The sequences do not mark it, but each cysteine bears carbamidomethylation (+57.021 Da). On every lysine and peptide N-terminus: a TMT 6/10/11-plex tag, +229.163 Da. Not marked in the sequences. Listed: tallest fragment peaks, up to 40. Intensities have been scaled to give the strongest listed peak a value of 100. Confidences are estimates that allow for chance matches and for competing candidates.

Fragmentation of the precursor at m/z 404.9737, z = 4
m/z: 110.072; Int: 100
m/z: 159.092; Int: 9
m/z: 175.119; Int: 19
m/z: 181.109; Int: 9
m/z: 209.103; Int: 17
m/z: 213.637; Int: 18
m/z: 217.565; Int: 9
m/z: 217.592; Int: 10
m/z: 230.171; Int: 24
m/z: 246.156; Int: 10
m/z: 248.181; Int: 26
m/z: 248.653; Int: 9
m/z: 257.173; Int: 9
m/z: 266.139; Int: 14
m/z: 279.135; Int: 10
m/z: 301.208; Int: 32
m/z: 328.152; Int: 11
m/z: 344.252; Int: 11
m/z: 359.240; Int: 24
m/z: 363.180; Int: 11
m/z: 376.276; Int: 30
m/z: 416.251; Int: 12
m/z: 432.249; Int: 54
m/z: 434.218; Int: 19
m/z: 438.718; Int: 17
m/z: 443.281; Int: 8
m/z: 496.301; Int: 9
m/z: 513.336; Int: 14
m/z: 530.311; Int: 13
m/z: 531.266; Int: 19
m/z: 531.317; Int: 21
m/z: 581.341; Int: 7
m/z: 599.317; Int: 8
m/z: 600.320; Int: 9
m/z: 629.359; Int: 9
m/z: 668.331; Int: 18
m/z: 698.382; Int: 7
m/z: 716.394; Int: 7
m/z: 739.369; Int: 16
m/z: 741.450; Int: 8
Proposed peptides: {"AMVPLHAHPAGMR": "almost certain"}
Bond coverage: 10 of 12
Source protein: Polymerase delta-interacting protein 3 (Poldip3, A6HT84)
Taxon: Rattus norvegicus
Stretches of unproven order: P4-L5, G11-M12
Identified fragments:
ion	m/z
y1+	175.12
y3+	363.18
y4+	434.22
y5+	531.27
y5++	266.14
y6+	668.33
y7+	739.37
y8++	438.72
b1+	301.21
b2+	432.25
b3+	531.32
b5+	741.45
int HA-CO	181.11
int HA	209.10
immonium H	110.07
tag ion	230.17

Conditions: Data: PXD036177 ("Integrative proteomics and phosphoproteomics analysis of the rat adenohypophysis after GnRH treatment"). In terms of species, the sample is from Rattus norvegicus. Experimental condition: material: adenohypophysis; multiplexed conditions: negative control and GnRH (gonadorelin) treated. Enzyme used for proteolysis: trypsin. Mass spectrometer Q Exactive HF, fragmentation HCD.